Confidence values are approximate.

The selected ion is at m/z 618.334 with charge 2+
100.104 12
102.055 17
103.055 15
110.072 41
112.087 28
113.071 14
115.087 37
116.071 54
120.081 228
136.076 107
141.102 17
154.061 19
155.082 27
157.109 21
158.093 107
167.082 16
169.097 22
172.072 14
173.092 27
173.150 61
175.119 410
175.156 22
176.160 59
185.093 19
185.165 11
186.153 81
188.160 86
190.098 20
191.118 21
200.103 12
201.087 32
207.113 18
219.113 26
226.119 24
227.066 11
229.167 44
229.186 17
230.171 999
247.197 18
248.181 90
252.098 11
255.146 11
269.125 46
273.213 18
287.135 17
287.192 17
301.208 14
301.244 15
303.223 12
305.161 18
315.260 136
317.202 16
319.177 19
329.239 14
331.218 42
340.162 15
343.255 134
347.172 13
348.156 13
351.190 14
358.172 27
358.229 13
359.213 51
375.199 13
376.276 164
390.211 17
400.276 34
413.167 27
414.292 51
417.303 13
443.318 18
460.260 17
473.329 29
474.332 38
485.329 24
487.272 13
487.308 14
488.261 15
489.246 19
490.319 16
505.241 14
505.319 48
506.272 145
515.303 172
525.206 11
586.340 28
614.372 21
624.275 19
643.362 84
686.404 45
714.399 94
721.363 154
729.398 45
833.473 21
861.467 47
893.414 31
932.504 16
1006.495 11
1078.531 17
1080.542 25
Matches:
* (tmt)-IGDAGAFAER (prob. 99%)
Formula: C51[13C]4H87N14[15N]O17
Calculated monoisotopic mass: 1234.6509 Da
Cleavages seen: 9 of 9
Precursor neutral mass: 1234.653 Da
Assignments:
mz,ion
102.055,E immonium
112.087,R-NH3 immonium
120.081,F immonium
157.109,y1-H2O
158.093,y1-NH3
175.119,y1
200.103,int. AGA
230.171,whole tag
287.135,y2-NH3
315.260,a1
343.255,b1
347.172,int. AGAF
348.156,int. FAE
358.172,y3-NH3
375.199,y3
400.276,b2
487.308,a3
505.241,y4-NH3
515.303,b3
586.340,b4
643.362,b5
686.404,a6
714.399,b6
721.363,y7
833.473,a7
861.467,b7
893.414,y9
932.504,b8

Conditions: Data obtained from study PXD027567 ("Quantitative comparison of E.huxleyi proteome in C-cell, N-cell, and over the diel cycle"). The sample was obtained from Emiliania huxleyi. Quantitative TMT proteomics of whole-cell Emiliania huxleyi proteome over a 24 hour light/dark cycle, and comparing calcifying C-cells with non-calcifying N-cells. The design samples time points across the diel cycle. Proteins were digested with trypsin. Peptides were fragmented with HCD and the spectra were recorded on Q Exactive HF.